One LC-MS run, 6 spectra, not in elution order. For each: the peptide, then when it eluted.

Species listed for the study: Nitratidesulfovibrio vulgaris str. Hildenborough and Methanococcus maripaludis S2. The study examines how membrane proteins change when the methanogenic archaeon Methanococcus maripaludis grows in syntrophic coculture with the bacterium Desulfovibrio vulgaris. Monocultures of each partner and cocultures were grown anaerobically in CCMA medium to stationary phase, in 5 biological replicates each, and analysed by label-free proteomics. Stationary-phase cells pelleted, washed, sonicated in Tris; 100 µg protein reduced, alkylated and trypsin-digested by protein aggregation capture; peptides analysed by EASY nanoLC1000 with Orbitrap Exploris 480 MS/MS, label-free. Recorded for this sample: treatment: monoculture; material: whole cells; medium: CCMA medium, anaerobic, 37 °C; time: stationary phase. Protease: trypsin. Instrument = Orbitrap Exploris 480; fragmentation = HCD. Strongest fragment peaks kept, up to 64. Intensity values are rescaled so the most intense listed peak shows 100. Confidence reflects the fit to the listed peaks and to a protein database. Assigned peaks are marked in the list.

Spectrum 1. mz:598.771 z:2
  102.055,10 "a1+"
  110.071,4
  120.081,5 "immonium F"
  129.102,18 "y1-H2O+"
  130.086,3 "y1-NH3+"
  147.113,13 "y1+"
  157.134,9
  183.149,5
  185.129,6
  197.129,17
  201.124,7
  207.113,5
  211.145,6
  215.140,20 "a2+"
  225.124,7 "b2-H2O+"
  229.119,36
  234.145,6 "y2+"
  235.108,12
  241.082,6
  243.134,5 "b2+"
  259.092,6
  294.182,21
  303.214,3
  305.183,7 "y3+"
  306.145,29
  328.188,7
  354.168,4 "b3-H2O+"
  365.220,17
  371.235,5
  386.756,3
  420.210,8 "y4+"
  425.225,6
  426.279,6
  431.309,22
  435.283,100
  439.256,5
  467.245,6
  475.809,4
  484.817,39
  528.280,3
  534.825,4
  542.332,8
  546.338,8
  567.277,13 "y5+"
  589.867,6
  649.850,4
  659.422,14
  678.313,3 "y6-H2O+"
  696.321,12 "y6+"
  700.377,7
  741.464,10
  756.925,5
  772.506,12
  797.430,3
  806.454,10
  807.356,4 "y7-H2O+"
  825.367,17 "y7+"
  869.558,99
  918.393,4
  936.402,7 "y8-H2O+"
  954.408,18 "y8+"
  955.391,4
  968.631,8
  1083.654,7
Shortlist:
  ELEEEFDASK (confidence 0.99)
Likely interfering peptide: IDVPLIDKRK/2 at m/z 598.87, with 229.119 b2+ | 303.214 y2+ | 328.188 b3+ | 431.309 y3+ | 546.338 y4+ | 659.422 y5+ | 772.506 y6+ | 869.558 y7+ | 968.631 y8+ | 1083.654 y9+
RT: 19.4 min

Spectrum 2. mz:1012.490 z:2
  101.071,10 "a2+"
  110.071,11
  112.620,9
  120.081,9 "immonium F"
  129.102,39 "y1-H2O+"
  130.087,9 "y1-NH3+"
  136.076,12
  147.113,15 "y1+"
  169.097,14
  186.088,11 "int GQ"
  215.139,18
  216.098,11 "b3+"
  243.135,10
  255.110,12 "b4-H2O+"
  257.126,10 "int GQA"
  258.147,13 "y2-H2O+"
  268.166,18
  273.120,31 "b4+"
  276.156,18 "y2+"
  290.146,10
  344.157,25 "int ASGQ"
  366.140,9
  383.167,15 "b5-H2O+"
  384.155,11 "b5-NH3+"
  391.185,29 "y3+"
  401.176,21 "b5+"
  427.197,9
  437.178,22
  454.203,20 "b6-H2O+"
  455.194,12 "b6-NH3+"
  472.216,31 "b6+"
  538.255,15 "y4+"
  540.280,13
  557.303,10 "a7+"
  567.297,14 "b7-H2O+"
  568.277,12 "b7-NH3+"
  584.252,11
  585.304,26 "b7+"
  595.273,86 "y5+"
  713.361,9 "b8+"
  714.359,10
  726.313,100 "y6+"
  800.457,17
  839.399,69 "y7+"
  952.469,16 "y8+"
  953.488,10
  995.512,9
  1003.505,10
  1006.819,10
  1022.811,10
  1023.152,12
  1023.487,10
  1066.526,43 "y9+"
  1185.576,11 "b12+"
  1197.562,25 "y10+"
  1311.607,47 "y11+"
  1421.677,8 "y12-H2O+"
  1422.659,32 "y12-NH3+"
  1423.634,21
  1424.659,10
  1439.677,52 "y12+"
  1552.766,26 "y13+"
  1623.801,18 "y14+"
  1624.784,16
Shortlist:
  GASGQAIQNMNIIMGFDEK (confidence 0.99)
RT: 37.4 min

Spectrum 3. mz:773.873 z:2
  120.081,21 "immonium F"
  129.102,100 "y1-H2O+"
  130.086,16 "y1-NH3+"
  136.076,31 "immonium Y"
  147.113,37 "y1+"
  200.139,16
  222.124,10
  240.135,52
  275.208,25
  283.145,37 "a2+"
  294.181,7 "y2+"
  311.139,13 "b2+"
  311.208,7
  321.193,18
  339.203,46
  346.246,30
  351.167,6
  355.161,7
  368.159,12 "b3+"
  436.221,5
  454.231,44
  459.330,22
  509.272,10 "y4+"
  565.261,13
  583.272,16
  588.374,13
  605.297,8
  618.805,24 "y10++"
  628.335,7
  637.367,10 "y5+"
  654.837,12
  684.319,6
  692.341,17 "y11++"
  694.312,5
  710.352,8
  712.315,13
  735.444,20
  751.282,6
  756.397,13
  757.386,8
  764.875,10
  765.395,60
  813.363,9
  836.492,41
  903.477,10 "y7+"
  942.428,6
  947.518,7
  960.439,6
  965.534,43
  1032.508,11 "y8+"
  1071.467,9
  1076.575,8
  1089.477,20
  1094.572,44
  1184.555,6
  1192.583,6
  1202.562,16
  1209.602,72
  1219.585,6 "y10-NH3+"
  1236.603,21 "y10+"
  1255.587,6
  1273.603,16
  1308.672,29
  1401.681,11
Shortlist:
  YFGFEEHKTNFK (confidence 0.99)
RT: 21.0 min

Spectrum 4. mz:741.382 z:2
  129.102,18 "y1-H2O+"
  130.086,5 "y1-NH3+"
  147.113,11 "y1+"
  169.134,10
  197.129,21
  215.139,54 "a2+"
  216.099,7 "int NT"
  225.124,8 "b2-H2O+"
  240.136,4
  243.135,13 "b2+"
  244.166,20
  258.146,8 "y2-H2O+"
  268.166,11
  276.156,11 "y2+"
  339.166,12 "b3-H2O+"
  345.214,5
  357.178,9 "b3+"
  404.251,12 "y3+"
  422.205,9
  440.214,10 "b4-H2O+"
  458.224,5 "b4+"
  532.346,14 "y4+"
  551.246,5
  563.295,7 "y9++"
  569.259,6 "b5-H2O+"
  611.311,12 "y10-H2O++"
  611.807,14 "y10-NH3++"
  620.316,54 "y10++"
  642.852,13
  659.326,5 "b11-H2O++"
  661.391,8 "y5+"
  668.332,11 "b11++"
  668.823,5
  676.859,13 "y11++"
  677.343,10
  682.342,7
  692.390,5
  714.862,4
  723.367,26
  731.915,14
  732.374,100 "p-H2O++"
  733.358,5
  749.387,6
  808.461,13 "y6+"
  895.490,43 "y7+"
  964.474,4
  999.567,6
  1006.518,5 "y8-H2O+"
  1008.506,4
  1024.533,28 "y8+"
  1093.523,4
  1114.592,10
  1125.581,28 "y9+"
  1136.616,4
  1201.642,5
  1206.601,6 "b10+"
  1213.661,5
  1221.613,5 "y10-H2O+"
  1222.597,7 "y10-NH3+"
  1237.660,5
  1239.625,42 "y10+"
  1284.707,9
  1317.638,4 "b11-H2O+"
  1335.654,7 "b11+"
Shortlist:
  EINTESFEKKEK (confidence 0.99)
RT: 11.3 min

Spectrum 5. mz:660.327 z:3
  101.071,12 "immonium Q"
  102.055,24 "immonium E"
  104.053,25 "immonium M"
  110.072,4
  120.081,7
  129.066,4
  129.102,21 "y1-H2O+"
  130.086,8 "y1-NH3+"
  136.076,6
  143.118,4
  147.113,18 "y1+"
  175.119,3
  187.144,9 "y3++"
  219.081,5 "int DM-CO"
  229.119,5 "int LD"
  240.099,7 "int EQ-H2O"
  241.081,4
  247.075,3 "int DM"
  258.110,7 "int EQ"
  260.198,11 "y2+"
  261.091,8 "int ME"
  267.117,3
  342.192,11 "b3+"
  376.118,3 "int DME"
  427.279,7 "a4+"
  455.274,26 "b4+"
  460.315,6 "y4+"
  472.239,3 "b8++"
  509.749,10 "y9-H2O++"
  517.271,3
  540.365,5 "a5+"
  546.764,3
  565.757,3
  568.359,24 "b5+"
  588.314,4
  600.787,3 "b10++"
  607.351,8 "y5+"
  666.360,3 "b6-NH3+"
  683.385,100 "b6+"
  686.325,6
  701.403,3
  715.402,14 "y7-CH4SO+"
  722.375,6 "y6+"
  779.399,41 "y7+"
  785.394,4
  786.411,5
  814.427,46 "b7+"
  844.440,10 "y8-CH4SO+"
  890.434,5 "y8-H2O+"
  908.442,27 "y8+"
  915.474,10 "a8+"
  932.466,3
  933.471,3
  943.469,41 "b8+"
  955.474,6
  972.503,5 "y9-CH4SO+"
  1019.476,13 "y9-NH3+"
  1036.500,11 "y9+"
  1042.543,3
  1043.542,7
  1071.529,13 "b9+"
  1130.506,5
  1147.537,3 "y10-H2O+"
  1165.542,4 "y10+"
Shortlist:
  RGQILDMEQEGDM(+15.99)SIIK (confidence 0.99)
RT: 25.9 min

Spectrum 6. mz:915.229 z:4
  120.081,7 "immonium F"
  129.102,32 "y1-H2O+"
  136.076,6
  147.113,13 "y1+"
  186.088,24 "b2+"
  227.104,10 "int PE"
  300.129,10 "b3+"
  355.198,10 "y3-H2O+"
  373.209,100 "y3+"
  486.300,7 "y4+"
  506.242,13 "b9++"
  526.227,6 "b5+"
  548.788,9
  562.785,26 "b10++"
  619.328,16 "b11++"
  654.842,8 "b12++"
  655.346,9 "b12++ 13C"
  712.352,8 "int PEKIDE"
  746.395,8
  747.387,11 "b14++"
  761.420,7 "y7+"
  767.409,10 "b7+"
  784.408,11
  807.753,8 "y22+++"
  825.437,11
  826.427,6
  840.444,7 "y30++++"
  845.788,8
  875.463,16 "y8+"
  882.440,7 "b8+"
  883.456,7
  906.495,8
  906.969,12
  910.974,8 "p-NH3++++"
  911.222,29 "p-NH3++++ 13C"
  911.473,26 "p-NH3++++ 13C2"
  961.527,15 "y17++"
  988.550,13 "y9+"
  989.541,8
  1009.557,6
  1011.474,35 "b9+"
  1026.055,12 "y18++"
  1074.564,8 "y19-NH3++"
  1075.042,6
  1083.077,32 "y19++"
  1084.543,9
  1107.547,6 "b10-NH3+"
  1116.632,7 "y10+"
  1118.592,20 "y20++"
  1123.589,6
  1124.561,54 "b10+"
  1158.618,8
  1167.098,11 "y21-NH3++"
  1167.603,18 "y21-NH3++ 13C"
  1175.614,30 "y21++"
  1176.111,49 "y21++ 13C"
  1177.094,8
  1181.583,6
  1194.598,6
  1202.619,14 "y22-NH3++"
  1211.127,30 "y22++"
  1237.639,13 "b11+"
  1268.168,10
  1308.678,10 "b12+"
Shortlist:
  ANNPEKIDELLANANESNSKEFLKLNGFAIPEK (confidence 0.99)
RT: 35.9 min